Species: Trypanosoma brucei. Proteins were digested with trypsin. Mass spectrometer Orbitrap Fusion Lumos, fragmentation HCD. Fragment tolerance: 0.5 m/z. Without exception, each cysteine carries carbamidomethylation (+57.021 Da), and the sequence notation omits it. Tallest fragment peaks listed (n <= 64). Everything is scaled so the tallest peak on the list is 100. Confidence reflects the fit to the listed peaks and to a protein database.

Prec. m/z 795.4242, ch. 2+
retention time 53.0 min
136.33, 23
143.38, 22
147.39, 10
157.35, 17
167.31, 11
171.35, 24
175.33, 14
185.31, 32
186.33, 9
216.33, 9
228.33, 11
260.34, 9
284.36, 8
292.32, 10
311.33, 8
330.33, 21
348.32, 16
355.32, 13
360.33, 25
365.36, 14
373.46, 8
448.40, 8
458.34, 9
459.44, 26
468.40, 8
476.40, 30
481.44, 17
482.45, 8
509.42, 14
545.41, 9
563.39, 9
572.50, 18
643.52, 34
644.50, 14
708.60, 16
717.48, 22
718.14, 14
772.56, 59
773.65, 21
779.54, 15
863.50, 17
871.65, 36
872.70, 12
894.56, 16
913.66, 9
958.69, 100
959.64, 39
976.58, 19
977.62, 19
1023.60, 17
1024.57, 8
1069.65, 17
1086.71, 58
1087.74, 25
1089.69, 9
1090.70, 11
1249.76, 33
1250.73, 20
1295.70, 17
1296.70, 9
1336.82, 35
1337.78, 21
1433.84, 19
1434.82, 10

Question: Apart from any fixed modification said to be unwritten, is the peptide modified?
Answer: No, none.

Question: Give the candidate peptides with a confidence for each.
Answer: GVPSYQSVEAIVGQR
Conf.: 99%
Next best: none found

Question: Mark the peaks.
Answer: Y immonium 136.33, y1 175.33, y3 360.33, y4 459.44, a5 476.40, y5 572.50, y6 643.52, y6 iso1 644.50, y13(2+) 717.48, y7 772.56, y7 iso1 773.65, y8 871.65, y8 iso1 872.70, y9 958.69, y9 iso1 959.64, y10-NH3 1069.65, y10 1086.71, y10 iso1 1087.74, y11 1249.76, y11 iso1 1250.73, y12 1336.82, y12 iso1 1337.78, y13 1433.84, y13 iso1 1434.82

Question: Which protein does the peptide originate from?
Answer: SET domain-containing protein (Tb04.1D20.170, Q57Y34), residues 234 to 248.

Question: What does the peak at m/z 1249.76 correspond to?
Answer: Ion y11 is the peak at m/z 1249.76: the last 11 residues (YQSVEAIVGQR), charge 1+.

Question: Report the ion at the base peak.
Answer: That's y9 at m/z 958.69, in other words the last 9 residues (SVEAIVGQR), charge 1+.